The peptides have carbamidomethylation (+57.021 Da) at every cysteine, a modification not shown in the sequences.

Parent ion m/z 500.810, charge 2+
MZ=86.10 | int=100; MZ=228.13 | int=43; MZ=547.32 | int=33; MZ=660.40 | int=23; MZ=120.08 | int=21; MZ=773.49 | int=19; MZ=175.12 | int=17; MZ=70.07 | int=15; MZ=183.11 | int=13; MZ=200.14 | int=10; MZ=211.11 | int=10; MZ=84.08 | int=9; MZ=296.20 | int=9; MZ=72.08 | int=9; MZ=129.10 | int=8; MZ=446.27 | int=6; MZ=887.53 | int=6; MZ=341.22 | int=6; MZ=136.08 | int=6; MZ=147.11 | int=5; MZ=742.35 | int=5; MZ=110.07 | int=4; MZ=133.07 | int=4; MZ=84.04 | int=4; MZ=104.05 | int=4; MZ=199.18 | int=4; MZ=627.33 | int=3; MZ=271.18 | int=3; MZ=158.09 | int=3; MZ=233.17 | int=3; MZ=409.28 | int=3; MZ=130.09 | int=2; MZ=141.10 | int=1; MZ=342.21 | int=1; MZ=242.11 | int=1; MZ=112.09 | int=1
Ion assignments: y1+ +R = 175.12 | y4+ +SAL = 446.27 | y5+ +T = 547.32 | y6+ +L = 660.40 | y7+ +L = 773.49 | y8+ +N = 887.53 | b2+ +LN = 228.13 | b3+ +L = 341.22 | y1-NH3+ = 158.09 | y2-NH3+ = 271.18 | y3-NH3+ = 342.21 | b2-NH3+ = 211.11 | a2+ = 200.14 | L/I immonium = 86.10 | R-NH3 immonium = 112.09
Ranked matches:
1. LNLLTSALR | 99%
Mods: none
Chemical formula: C44H81N13O13
Theoretical neutral mass: 999.6077 Da
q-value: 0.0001
Neutral mass: 999.605 Da
Residues whose order the peaks leave open: S6-L8

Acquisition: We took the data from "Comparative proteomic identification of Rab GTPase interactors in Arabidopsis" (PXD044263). Derived from Arabidopsis thaliana. Recorded for this sample: strain: Col-0; material: roots; treatment: naphthyl acetic acid; dose: 5 µM; time: 3 days after treatment (17 days growth); medium: 0.3x Murashige and Skoog, 1% sucrose, liquid; extract: anti-GFP co-immunoprecipitation of crosslinked microsomes. For digestion, trypsin was used. Spectrometer: Q Exactive.